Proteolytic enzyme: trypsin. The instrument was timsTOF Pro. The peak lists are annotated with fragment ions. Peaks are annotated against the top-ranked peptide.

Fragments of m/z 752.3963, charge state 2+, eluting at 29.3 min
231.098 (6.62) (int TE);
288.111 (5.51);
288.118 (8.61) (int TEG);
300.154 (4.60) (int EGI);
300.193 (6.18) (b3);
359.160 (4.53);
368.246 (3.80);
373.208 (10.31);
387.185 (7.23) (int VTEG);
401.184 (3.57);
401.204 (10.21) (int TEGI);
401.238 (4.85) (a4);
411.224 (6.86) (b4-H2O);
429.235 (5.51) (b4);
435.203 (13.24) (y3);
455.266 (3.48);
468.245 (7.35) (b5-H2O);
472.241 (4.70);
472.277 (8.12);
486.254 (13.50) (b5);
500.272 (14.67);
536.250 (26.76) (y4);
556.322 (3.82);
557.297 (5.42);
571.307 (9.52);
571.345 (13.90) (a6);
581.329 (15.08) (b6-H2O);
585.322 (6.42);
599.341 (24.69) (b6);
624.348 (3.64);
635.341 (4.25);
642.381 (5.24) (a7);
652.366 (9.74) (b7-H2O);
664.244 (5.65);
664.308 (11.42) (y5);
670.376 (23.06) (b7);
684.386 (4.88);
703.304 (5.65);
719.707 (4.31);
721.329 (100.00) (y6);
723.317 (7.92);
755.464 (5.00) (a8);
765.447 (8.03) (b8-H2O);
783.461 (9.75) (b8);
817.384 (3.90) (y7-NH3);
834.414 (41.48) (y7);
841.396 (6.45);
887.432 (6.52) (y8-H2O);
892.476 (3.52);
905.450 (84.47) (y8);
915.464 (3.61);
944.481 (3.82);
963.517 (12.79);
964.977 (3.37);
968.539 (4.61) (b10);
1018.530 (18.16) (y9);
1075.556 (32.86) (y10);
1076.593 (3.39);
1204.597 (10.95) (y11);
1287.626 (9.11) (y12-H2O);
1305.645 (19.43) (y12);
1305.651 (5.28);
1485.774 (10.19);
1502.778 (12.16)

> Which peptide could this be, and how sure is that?
1. VVTEGIALGQTC[+57.0215]QK (0.99)
Another precursor seems to contribute: VVIGDGPQREELAEKYPEVK, charge 3, m/z 752.74; its peaks: y4 472.277, y5 635.341, y7 892.476, y8 963.517, y9 1076.593